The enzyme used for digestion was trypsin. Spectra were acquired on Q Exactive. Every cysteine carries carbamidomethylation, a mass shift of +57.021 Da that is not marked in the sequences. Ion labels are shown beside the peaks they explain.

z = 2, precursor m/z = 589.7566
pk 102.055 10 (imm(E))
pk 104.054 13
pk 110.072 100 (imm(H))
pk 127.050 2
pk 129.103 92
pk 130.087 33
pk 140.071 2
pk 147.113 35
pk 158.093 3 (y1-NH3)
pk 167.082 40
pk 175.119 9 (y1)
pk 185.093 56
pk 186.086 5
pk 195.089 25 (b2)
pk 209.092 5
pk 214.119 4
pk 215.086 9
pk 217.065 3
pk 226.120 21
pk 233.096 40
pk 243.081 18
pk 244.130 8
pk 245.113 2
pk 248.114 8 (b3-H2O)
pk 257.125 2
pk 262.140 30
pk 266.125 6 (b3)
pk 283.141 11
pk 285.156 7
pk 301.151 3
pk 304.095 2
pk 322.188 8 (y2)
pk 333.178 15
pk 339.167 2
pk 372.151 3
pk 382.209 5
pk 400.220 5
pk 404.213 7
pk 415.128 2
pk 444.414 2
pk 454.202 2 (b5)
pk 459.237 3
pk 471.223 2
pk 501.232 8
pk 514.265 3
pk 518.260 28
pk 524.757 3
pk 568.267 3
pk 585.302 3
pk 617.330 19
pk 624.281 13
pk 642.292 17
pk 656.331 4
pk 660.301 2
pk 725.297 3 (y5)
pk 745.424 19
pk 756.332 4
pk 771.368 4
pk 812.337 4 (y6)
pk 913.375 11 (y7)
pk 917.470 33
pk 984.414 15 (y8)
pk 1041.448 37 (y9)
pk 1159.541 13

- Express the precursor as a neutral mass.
  The calculation (m/z − 1.00728) × 2 returns 1177.499 Da.

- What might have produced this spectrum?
  HGATSCNEFR
Confidence in the match: very strong, 99%
Alternative assignments: none
Another precursor seems to contribute: EMGDKVNAADK (2+), giving 147.113 [y1], 262.140 [y2], 333.178 [y3], 404.213 [y4], 518.260 [y5], 617.330 [y6], 660.301 [b6], 745.424 [y7], 917.470 [y9]